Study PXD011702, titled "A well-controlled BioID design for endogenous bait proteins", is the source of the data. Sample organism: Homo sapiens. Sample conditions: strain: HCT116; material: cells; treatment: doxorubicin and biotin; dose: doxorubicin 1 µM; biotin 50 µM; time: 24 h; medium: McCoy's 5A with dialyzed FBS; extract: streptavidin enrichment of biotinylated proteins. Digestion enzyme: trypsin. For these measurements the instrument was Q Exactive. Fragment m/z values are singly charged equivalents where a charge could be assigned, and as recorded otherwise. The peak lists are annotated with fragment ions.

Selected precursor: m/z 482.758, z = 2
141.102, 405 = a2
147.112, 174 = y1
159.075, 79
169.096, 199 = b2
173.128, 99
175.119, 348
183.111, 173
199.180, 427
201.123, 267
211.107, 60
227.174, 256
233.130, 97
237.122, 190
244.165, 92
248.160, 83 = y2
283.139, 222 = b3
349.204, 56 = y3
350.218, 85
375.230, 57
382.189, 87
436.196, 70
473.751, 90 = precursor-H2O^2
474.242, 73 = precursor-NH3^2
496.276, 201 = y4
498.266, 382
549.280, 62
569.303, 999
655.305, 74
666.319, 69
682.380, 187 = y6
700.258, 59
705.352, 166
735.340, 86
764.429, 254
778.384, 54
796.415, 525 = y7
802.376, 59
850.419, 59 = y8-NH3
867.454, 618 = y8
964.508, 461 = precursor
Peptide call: PANSVFTTK
Confidence in the match: 0.99
Chemical formula: C43H69N11O14 | Calculated mass: 963.5025 Da | Explained intensity: 42% | Backbone bonds with an ion: 7 of 8 | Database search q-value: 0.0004 | Taxon: Homo sapiens | Neutral mass: 963.501 Da | Order taken from the database: S4-V5